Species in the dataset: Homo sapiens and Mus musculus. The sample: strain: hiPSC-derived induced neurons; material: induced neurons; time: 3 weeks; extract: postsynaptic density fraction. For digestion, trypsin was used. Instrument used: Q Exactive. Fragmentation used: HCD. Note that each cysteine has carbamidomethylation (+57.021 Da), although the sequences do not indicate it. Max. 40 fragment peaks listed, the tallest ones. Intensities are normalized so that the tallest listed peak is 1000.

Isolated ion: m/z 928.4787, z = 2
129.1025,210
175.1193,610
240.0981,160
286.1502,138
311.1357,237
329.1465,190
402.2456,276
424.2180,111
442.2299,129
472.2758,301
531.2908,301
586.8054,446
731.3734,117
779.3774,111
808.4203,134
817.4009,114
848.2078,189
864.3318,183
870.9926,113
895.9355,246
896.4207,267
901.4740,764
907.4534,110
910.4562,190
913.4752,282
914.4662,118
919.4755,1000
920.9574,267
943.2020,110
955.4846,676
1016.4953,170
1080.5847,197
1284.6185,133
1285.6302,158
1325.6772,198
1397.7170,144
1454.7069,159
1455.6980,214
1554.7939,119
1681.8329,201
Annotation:
919.48	p-H2O++
901.47	y(8)
955.48	b(8)
175.12	y(1)
586.81	y(10)++
531.29	y(4)
402.25	y(3)
311.14	b(3)-H2O
1455.70	b(13) isotope
1681.83	b(15)
1325.68	b(12)
329.15	b(3)
1016.50	y(9)
240.10	b(2)-H2O
1454.71	b(13)
1285.63	y(11)-NH3 isotope
1397.72	y(12)-NH3
286.15	y(2)-NH3
1284.62	y(11)-NH3
442.23	b(4)
731.37	y(6)
424.22	b(4)-H2O
Proposed sequence: (ac)-SQALLERDGLAEEVQR
Confidence in the match: 0.85
PTMs: acetylation on the N-terminus
Intensity explained: 67%
Species: Homo sapiens
Neutral mass: 1854.943 Da